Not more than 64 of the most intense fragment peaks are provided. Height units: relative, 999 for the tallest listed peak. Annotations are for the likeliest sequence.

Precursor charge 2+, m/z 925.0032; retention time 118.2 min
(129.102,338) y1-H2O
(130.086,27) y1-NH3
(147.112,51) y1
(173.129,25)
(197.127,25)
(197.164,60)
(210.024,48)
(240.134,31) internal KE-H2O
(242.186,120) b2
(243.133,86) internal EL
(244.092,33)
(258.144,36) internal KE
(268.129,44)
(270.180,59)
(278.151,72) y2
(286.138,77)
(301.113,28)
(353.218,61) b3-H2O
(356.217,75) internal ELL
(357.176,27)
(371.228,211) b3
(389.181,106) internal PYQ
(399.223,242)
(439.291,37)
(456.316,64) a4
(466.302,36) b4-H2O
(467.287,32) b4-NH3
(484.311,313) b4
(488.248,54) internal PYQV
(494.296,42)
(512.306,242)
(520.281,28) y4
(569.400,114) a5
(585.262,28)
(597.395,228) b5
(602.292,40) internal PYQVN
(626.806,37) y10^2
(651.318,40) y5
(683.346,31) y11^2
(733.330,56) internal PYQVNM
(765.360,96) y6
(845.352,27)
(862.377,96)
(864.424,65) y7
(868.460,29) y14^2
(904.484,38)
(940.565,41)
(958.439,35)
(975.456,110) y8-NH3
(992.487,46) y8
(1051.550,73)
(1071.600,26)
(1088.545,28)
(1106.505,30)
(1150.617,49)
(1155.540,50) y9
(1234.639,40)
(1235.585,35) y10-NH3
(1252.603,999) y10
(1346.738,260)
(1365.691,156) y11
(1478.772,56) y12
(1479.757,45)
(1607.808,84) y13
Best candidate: IKELLPYQVNMEIMK
Probability correct: 0.99
Formula: C84H141N19O23S2; Precursor error: +1.6 ppm; Cleavages seen: 13 of 14; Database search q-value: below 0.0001; Source protein: Ornithine carbamoyltransferase, catabolic (arcB, P08308); Location: 248-262; Organism: Pseudomonas aeruginosa; Neutral mass: 1847.992 Da; Stretches of unproven order: E12-I13

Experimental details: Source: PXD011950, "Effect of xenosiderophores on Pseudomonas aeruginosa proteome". Source species: Pseudomonas aeruginosa PAO1. Experimental condition: strain: PAO1; material: cell lysate; medium: iron-starvation medium. Cleavage enzyme: trypsin. Tandem mass spectra were obtained on Q Exactive.